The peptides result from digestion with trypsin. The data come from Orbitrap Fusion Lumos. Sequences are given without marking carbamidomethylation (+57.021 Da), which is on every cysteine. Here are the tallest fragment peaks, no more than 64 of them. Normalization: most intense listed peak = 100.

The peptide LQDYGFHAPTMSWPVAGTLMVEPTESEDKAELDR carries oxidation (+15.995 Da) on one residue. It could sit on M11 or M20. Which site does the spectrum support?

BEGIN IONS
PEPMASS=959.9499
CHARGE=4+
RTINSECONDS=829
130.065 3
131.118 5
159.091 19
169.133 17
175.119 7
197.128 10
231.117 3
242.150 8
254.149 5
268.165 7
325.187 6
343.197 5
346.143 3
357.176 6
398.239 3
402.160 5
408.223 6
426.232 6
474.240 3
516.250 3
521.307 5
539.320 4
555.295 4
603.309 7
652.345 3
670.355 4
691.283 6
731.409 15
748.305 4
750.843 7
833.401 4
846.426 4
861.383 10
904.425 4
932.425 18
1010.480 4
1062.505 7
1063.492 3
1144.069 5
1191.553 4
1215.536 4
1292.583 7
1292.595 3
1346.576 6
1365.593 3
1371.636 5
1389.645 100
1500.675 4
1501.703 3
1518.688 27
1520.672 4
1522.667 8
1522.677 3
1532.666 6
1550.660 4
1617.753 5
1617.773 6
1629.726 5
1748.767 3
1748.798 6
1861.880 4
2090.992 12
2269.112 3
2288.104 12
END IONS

M11 fits y(21)++ at 1144.069, y(15) at 1748.798 and y(19) at 2090.992; the alternative, M20, fails to. The site of modification is M11; the peptide is LQDYGFHAPTM[+15.9949]SWPVAGTLMVEPTESEDKAELDR.

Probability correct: 99%
Labelled peaks:
mz,ion
175.12,y(1)
603.31,y(5)
731.41,y(6)
846.43,y(7)
1062.51,y(9)
1191.55,y(10)
1292.60,y(11)
1389.65,y(12)
1518.69,y(13)
1617.75,y(14)
1748.80,y(15)
1861.88,y(16)
1010.48,y(18)++
2090.99,y(19)
1144.07,y(21)++
242.15,b(2)
357.18,b(3)
861.38,b(7)
932.43,b(8)
1550.66,b(13)
1371.64,y(12)-H2O
1500.68,y(13)-H2O
750.84,y(13)-H2O++
2269.11,y(21)-H2O
1346.58,b(12)-H2O
1532.67,b(13)-H2O
1629.73,b(14)-H2O
904.43,a(8)
1522.68,a(13)
169.13,PV-CO internal
197.13,PV internal
231.12,MV internal
268.17,PVA internal
325.19,PVAG internal
343.20,AGTL internal
346.14,PTM[+15.9949] internal
426.23,PVAGT internal
539.32,PVAGTL internal
159.09,Imm-W